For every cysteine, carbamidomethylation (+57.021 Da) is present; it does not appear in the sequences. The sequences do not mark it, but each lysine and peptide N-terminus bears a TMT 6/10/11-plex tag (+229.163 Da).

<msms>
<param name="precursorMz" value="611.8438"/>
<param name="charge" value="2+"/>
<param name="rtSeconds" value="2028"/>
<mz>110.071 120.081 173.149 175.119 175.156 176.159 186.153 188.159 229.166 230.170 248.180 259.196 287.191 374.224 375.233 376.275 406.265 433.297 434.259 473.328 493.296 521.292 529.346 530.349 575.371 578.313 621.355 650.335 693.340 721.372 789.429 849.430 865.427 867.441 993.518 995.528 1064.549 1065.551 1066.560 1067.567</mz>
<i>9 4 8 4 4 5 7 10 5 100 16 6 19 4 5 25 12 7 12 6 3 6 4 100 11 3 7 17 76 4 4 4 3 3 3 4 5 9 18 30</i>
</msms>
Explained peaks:
imm F	120.081
cleaved tag	230.170
a1	259.196
b1	287.191
y1	376.275
a2	406.265
y2	433.297
b2	434.259
a3	493.296
b3	521.292
y3	530.349
b4	578.313
b5	693.340
y6	789.429
Peptide: GFSGDPGK
P(correct): 99%
Also possible: none
Precursor error: -2.4 ppm; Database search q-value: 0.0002; Protein: Collagen, type V, alpha 2a (COL5A2, I3JAE2); Position in protein: 372-379; Organism: Oreochromis niloticus; Measured neutral mass: 1221.673 Da; Order not shown by the fragments: none

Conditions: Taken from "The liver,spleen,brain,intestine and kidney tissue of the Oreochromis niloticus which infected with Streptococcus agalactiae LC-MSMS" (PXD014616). This sample is of Oreochromis niloticus niloticus origin. Sample details: fraction: 10. Digestion was done with trypsin. Acquisition: HCD on Q Exactive.